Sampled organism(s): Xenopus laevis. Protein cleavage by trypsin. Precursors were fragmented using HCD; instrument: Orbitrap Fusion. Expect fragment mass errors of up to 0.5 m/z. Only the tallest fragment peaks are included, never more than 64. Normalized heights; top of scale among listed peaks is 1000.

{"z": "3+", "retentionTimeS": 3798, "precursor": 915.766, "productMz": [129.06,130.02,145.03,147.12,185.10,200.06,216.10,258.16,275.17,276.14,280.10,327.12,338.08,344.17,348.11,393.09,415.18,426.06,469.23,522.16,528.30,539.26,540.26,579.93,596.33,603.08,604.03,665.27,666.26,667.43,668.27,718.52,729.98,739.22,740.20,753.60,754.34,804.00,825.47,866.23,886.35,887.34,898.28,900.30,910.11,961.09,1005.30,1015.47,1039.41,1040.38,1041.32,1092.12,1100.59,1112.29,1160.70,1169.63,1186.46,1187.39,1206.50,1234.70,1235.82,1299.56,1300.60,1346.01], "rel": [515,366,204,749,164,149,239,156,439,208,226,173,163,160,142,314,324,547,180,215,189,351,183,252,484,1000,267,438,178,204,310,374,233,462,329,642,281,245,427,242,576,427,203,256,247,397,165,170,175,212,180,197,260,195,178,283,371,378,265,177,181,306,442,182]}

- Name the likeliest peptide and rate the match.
  1. SGAQAIHPGYGFLSENTEFAELC[Trioxidation]KK (90%)

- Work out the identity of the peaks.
  129.06,y_1-H2O
145.03,b_2
147.12,y_1
216.10,b_3
258.16,y_2-NH3
275.17,y_2
327.12,b_4-NH3
344.17,b_4
415.18,b_5
426.06,y_3
522.16,y_4-NH3
528.30,b_6
539.26,y_4
665.27,b_7
666.26,b_7 iso1
668.27,y_5
739.22,y_6
866.23,b_17++
886.35,y_7
1015.47,y_8
1039.41,b_11 or b_20++
1100.59,y_19-H2O++
1160.70,b_22++
1186.46,b_12
1235.82,b_23++
1299.56,b_13

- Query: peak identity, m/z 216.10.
  At m/z 216.10 the ion is b_3, which denotes the first 3 residues (SGA), charge 1+.

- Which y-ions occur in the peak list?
  y1, y2, y3, y4, y5, y6, y7 and y8.

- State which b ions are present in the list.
  b2, b3, b4, b5, b6, b7, b12, b13, b17, b22 and b23.

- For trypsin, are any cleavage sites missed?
  Missed sites: 1, after K24.